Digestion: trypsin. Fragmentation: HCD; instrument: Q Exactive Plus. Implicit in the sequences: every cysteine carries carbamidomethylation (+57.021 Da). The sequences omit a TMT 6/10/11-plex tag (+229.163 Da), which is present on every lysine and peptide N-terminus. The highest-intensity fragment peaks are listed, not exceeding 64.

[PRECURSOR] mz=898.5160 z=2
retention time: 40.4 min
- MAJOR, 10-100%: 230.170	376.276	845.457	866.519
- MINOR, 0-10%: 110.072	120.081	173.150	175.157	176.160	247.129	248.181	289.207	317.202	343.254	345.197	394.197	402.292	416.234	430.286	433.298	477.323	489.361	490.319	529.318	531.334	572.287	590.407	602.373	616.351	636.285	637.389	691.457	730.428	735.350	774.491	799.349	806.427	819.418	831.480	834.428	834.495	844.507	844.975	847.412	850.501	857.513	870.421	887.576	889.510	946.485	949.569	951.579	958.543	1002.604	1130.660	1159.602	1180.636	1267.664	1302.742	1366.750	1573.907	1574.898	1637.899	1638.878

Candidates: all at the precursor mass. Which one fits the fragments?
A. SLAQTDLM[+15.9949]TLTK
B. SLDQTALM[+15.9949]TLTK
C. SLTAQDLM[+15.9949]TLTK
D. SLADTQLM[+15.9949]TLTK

Result: C, SLTAQDLM[+15.9949]TLTK. Count of matched b and y ions: 11 for A, 10 for B, 13 for C and 11 for D.

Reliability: 99%
Fragment matches: 866.519 (parent-CH4SO^2), 230.170 (tag ion), 376.276 (y1), 845.457 (b6), 477.323 (y2), 889.510 (parent-H2O^2), 531.334 (b3), 317.202 (b1), 430.286 (b2), 887.576 (y6-CH4SO), 602.373 (b4), 590.407 (y3), 691.457 (y4), 774.491 (y5-CH4SO), 730.428 (b5), 958.543 (b7), 951.579 (y6), 1130.660 (y8-CH4SO), 1302.742 (y10-CH4SO), 402.292 (a2), 289.207 (a1), 1366.750 (y10), 1002.604 (y7-CH4SO)